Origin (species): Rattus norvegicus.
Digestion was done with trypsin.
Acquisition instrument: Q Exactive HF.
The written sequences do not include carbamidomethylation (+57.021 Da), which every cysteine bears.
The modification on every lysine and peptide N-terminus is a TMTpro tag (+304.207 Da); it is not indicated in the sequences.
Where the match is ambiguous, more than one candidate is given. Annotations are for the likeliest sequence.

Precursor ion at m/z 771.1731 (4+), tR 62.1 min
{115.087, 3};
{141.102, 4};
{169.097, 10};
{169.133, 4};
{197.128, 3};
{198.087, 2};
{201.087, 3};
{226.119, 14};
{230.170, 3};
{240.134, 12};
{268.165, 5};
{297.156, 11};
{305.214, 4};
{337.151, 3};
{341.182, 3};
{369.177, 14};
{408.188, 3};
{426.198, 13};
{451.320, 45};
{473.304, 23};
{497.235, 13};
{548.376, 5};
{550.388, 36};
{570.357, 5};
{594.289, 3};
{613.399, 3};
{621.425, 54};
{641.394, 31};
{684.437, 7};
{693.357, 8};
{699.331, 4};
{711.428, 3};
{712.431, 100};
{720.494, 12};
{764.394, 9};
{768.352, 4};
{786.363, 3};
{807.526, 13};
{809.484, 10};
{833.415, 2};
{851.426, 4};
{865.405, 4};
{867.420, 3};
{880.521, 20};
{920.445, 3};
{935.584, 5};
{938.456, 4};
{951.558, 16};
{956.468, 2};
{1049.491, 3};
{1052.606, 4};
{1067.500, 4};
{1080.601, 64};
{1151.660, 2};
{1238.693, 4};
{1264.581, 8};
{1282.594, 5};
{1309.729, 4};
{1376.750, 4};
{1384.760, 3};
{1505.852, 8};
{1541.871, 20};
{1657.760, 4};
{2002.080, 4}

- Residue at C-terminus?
  It is lysine (K).

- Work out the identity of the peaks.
  712.43 [b5]; 1080.60 [b9]; 621.43 [y3]; 451.32 [y1]; 550.39 [y2]; 641.39 [b4]; 473.30 [b2]; 880.52 [b7]; 951.56 [b8]; 226.12 [internal PQ]; 369.18 [internal PAAE]; 807.53 [y5]; 426.20 [internal AEPQ]; 497.24 [internal PQAEA]; 240.13 [internal APA]; 720.49 [y4]; 297.16 [internal PQA]; 809.48 [b6]; 169.10 [internal AP]; 1505.85 [y12]; 684.44 [a5]; 268.17 [internal APV]; 570.36 [b3]; 935.58 [y6]; 141.10 [internal AP-CO]; 1052.61 [a9]; 1376.75 [b12]; 1238.69 [y9]; 169.13 [internal PV-CO]; 305.21 [tag ion]; 2002.08 [y17]; 1309.73 [y10]; 201.09 [internal AE]; 594.29 [internal PAAEPQ]; 197.13 [internal PV]; 613.40 [a4]; 1151.66 [y8]

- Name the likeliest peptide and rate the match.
  PAPAAPAAEPQAEAPVASSEQSVAVK - 99%

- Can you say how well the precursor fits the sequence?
  -0.2 ppm, based on a calculated m/z of 771.1733.